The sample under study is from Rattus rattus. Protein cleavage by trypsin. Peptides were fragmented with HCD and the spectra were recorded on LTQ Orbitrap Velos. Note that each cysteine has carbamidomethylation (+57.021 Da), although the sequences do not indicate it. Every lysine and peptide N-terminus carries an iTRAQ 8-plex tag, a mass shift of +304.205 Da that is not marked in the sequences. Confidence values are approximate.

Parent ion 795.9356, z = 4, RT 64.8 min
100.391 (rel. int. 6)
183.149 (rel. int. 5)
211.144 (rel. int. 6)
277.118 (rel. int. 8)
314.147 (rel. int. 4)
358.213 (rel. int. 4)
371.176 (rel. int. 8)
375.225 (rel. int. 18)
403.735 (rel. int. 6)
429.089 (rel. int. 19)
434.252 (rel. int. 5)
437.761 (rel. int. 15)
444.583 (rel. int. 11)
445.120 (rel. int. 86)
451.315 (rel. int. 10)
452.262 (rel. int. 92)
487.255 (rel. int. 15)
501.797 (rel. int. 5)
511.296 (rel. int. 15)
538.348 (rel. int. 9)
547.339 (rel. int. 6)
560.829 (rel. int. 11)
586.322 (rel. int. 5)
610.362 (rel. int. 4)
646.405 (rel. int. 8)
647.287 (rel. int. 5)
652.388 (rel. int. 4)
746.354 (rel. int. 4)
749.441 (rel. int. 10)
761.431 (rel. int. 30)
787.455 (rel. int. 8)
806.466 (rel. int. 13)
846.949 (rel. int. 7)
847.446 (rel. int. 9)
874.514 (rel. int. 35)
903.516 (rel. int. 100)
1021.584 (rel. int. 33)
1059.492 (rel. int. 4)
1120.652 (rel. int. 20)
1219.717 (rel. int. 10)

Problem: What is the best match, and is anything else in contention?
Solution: ELVDIFVVGQQCPLFEVPGPNSK, probability 0.99

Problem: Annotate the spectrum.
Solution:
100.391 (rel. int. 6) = n/a
183.149 (rel. int. 5) = internal PL-CO
211.144 (rel. int. 6) = internal PL
277.118 (rel. int. 8) = internal FE
314.147 (rel. int. 4) = internal GQQ
358.213 (rel. int. 4) = internal PLF
371.176 (rel. int. 8) = internal CPL
375.225 (rel. int. 18) = y4++
403.735 (rel. int. 6) = y5++
429.089 (rel. int. 19) = n/a
434.252 (rel. int. 5) = b1
437.761 (rel. int. 15) = n/a
444.583 (rel. int. 11) = n/a
445.120 (rel. int. 86) = n/a
451.315 (rel. int. 10) = y1
452.262 (rel. int. 92) = y6++
487.255 (rel. int. 15) = internal PLFE
501.797 (rel. int. 5) = y7++
511.296 (rel. int. 15) = n/a
538.348 (rel. int. 9) = y2
547.339 (rel. int. 6) = b2
560.829 (rel. int. 11) = n/a
586.322 (rel. int. 5) = internal PLFEV
610.362 (rel. int. 4) = n/a
646.405 (rel. int. 8) = b3
647.287 (rel. int. 5) = n/a
652.388 (rel. int. 4) = y3
746.354 (rel. int. 4) = n/a
749.441 (rel. int. 10) = y4
761.431 (rel. int. 30) = b4
787.455 (rel. int. 8) = n/a
806.466 (rel. int. 13) = y5
846.949 (rel. int. 7) = n/a
847.446 (rel. int. 9) = n/a
874.514 (rel. int. 35) = b5
903.516 (rel. int. 100) = y6
1021.584 (rel. int. 33) = b6
1059.492 (rel. int. 4) = n/a
1120.652 (rel. int. 20) = b7
1219.717 (rel. int. 10) = b8

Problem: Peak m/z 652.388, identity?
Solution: For m/z 652.388, the assignment is y3: the last 3 residues (NSK), charge 1+.

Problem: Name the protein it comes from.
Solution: Transcription initiation factor TFIID subunit (Taf1, A0A8I6A7M0, Rattus norvegicus), residues 796 to 818 (shared; other genes: 1).

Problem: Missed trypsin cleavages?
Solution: The peptide contains none.

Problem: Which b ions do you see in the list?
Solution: b1, b2, b3, b4, b5, b6, b7 and b8.